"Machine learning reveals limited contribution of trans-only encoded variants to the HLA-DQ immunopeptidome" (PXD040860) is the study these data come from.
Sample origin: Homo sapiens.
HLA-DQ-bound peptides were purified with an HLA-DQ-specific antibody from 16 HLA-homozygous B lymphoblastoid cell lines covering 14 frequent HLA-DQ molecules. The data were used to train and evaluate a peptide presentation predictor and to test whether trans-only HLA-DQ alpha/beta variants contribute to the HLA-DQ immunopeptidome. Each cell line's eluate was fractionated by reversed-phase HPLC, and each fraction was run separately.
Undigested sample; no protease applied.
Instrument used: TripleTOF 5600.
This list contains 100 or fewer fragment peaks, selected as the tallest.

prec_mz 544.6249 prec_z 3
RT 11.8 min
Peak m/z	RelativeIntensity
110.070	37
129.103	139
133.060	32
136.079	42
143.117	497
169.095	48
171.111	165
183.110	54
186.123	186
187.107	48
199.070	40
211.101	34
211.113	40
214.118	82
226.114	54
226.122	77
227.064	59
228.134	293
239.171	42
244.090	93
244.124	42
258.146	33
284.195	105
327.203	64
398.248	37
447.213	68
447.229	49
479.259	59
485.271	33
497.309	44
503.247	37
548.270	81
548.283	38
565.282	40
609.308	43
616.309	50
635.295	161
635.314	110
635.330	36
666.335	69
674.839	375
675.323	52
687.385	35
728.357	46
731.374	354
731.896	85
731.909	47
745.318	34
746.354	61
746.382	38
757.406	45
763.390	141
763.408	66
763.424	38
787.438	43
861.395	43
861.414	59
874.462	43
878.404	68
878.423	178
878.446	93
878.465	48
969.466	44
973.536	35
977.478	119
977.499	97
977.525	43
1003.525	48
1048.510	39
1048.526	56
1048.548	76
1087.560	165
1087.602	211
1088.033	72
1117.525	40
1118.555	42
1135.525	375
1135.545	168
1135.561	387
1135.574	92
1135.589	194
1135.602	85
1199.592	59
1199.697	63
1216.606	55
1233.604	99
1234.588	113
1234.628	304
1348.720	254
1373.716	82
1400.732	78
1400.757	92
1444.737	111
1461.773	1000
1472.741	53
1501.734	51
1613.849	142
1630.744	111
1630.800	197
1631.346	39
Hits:
* GILNVSAVDKSTGKEN (confidence 99%)
Theoretical neutral mass: 1630.8526 Da
Precursor mass error: +0.2 ppm
Explained intensity: 50%
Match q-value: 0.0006
From protein: Heat shock cognate 71 kDa protein (HSPA8, P11142)
Taxon: Homo sapiens
Peak assignments: 133.06 is y1; 143.12 is a2; 171.11 is b2; 186.12 is internal GK; 187.11 is internal VS; 214.12 is internal NV; 228.13 is internal LN; 244.09 is y2-H2O; 258.15 is internal KE; 284.20 is b3; 327.20 is internal LNV; 447.21 is y4; 497.31 is b5; 548.27 is y5; 609.31 is y12-NH3^2+; 635.30 is y6; 666.34 is y13-NH3^2+; 674.84 is y13^2+; 731.37 is y14^2+; 746.35 is y7-NH3; 763.39 is y7; 861.40 is y8-NH3; 878.42 is y8; 977.50 is y9; 1048.53 is y10; 1135.56 is y11; 1216.61 is y12-H2O; 1234.63 is y12; 1444.74 is y14-NH3; 1461.77 is y14